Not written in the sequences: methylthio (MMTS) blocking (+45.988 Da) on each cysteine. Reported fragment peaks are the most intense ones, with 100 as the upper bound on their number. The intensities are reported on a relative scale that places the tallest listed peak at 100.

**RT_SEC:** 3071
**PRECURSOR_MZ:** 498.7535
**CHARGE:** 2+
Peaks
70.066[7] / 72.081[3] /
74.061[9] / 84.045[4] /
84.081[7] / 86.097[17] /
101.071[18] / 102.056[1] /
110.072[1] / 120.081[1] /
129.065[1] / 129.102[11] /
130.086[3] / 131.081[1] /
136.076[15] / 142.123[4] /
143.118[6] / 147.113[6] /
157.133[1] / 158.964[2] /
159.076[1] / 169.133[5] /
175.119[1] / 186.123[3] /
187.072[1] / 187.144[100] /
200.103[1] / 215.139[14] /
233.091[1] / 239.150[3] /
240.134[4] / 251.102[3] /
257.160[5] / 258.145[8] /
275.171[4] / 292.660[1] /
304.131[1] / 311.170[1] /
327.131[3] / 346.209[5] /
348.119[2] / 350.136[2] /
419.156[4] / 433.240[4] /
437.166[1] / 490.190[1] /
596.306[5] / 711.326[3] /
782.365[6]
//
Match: TLADYSAQK [0.99]
Monoisotopic mass: 995.4924 Da | Mass error: +0.1 ppm | Intensity explained: 82% | Bonds covered: 7 of 8 | Protein's organism: Homo sapiens | Peptide ends: one end was not made by the enzyme | Order not shown by the fragments: T1-L2
Identified fragments: 147.11 y(1), 275.17 y(2), 346.21 y(3), 433.24 y(4), 596.31 y(5), 711.33 y(6), 782.37 y(7), 215.14 b(2), 129.10 y(1)-H2O, 130.09 y(1)-NH3, 257.16 y(2)-H2O, 258.15 y(2)-NH3, 74.06 a(1), 187.14 a(2), 131.08 internal SA-CO, 159.08 internal SA, 187.07 internal AD, 200.10 internal AQ, 233.09 internal YS-H2O, 251.10 internal YS, 350.14 internal ADY, 437.17 internal ADYS, 84.05 immonium Q-NH3, 84.08 immonium K-NH3, 86.10 immonium L/I, 101.07 immonium Q, 136.08 immonium Y

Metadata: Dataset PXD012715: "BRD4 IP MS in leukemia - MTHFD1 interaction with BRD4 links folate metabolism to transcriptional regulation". Material from Homo sapiens was analysed. Experimental condition: material: nuclear extract of leukemia cells; treatment: anti-BRD4 pull-down; extract: BRD4 immunopurification, on-bead digest. Proteins were subjected to digestion with trypsin. Spectra were recorded on Q Exactive using HCD fragmentation.